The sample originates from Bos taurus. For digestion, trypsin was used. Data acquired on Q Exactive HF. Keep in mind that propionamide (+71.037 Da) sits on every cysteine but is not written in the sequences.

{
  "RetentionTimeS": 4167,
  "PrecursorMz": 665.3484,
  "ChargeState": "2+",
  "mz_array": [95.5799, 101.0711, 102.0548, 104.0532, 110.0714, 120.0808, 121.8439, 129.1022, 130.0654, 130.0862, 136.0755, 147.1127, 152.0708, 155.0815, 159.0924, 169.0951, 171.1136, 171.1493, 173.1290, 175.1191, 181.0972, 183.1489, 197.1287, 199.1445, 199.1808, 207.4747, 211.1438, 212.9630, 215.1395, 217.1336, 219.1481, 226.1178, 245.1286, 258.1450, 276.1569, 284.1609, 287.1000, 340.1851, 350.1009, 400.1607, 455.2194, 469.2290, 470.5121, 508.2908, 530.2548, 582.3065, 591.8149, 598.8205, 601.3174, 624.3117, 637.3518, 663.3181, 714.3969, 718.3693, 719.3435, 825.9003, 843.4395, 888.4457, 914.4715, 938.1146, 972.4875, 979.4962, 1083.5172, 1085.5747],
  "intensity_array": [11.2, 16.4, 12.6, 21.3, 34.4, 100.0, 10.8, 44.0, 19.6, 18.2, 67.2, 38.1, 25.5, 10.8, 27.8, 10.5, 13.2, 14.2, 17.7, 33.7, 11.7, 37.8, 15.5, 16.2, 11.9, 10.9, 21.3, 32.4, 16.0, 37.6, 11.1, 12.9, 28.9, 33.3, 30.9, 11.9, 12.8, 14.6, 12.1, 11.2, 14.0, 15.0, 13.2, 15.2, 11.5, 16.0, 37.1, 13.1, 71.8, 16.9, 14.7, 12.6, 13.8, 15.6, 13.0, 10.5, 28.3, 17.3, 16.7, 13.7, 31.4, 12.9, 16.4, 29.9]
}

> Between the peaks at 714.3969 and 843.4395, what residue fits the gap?
A gap of 129.0426 fits glutamate (E), residue mass 129.0426.

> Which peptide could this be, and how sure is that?
FPLEEIPLDEK (prob. 99%)

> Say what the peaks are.
102.0548 -> immonium E, 120.0808 -> immonium F, 129.1022 -> y1-H2O, 130.0862 -> y1-NH3, 147.1127 -> y1, 217.1336 -> a2, 245.1286 -> b2, 258.1450 -> y2-H2O, 276.1569 -> y2, 340.1851 -> PLE internal, 469.2290 -> PLEE internal, 591.8149 -> y10++, 601.3174 -> y5, 714.3969 -> y6, 843.4395 -> y7, 972.4875 -> y8, 1085.5747 -> y9

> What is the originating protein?
1-acylglycerol-3-phosphate O-acyltransferase 3 (AGPAT3, G5E5P6), residues 258 to 268.